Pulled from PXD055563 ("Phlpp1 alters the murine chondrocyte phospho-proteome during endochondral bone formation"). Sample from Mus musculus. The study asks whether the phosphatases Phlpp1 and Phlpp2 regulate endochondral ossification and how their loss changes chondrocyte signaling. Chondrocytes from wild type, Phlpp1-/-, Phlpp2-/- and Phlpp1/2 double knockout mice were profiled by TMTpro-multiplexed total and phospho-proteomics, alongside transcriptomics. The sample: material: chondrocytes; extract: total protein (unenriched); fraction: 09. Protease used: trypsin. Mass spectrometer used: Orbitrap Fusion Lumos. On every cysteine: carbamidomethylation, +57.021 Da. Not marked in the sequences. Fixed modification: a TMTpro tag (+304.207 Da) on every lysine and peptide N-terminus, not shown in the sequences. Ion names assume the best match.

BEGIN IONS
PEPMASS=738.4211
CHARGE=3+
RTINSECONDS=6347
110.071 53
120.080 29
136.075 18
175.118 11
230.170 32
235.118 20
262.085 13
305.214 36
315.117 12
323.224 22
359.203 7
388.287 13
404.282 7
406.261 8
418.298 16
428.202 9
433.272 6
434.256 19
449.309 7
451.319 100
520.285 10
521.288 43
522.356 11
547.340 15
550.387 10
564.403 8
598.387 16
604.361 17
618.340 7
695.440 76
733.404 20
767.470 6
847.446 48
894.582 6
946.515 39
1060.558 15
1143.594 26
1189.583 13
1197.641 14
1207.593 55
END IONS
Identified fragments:
immonium F: 120.080
internal NM[Oxidation]: 262.085
cleaved tag: 305.214
a1: 406.261
b1: 434.256
y1: 451.319
b2: 547.340
y2: 598.387
b3: 604.361
y3: 695.440
b4: 733.404
b5: 847.446
b6: 946.515
b7: 1060.558
b8-CH4SO: 1143.594
b8-H2O: 1189.583
b8: 1207.593
Best match: ELGENVNM[Oxidation]VLVPFK
Estimated confidence: near certain, 99%
Other candidates: n/a
PTMs: oxidation on M8
Formula: C88[13C]14H167N19[15N]4O28S
Precursor error: -0.4 ppm
Intensity explained: 61%
Cleavages seen: 11 of 13
Observed mass: 2212.241 Da